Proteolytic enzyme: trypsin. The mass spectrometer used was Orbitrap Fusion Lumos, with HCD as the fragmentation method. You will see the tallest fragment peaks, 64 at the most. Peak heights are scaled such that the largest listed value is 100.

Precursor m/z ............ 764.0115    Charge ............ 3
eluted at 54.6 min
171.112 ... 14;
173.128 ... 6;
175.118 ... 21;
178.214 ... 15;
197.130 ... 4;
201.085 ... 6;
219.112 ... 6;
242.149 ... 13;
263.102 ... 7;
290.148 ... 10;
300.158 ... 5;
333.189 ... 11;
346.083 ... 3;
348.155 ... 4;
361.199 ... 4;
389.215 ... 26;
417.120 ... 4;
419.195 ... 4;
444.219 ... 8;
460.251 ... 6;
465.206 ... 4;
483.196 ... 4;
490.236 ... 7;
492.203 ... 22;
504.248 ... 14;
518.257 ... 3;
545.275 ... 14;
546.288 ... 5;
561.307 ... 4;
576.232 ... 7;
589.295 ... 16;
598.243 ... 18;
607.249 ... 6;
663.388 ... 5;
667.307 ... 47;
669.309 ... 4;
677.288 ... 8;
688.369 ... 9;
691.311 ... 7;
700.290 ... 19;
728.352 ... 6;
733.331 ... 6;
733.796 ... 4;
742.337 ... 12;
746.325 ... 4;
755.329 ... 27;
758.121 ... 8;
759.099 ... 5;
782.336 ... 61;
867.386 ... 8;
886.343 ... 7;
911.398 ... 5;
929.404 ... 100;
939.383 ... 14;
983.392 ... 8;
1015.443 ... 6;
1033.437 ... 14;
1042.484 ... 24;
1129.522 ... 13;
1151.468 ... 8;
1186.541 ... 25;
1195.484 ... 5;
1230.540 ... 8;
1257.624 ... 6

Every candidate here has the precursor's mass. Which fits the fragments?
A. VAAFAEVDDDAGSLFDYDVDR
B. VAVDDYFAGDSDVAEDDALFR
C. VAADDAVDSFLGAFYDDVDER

Selected: A, VAAFAEVDDDAGSLFDYDVDR.

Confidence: 0.99
Peak annotations:
m/z 171.112: b2
m/z 175.118: y1
m/z 219.112: internal-AF
m/z 242.149: b3
m/z 263.102: internal-FD
m/z 290.148: y2
m/z 300.158: internal-AEV
m/z 348.155: internal-FAE
m/z 389.215: b4
m/z 419.195: internal-AFAE
m/z 460.251: b5
m/z 465.206: y7(2+)
m/z 504.248: y4
m/z 561.307: a6
m/z 589.295: b6
m/z 667.307: y5
m/z 688.369: b7
m/z 782.336: y6
m/z 911.398: y7-18
m/z 929.404: y7
m/z 1015.443: b10-18
m/z 1033.437: b10
m/z 1042.484: y8
m/z 1129.522: y9
m/z 1186.541: y10
m/z 1230.540: b13-18